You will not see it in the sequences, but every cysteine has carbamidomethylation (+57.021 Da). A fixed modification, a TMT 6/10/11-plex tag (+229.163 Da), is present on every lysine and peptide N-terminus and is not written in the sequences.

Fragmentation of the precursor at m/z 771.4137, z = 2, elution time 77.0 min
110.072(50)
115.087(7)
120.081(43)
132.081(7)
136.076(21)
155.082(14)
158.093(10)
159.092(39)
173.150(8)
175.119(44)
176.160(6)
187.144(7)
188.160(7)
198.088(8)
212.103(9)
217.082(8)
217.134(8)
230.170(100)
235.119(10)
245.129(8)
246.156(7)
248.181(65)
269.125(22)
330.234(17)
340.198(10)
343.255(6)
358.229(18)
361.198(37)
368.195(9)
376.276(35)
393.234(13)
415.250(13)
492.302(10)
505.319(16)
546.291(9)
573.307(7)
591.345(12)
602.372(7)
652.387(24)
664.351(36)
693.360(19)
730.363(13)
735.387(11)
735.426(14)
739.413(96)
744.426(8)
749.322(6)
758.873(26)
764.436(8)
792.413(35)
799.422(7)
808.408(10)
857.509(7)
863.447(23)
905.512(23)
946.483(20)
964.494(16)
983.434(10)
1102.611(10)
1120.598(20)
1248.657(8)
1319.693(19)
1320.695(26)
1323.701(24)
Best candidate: QGMFVLPFM(+15.99)AR
Probability: 0.99
Precursor error: +2.0 ppm | Share of listed intensity explained: 34% | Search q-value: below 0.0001 | Protein match: Photosystem II CP47 reaction center protein (psbB, P31094) | Location: 58-68 | Taxon: Synechococcus elongatus | Stretches of unproven order: V5-L6, P7-M9
Annotation:
- imm. F, 120.08
- y1-NH3, 158.09
- y1, 175.12
- intact tag, 230.17
- y2, 246.16
- a1, 330.23
- b1, 358.23
- b2, 415.25
- b3, 546.29
- b4, 693.36
- p-CH4SO 2+, 739.41
- b6, 905.51
- y10-CH4SO, 1120.60

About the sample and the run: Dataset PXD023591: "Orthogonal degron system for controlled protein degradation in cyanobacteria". Sample source (organism): Synechococcus elongatus PCC 7942 = FACHB-805. Acetone precipitation, TFE-assisted reduction/alkylation, trypsin/LysC digestion, C18 StageTip cleanup, TMT labelling and pooling; nanoLC C18 125-min gradient on Q Exactive HF-X, top-15 HCD DDA. The sample: strain: PCC 7942; method: TMT labelling, nanoLC-MS/MS Q Exactive HF-X, HCD DDA; mixed conditions: uninduced, 2 h induced, 4 h induced degron system (3 replicates each). The protease used was trypsin.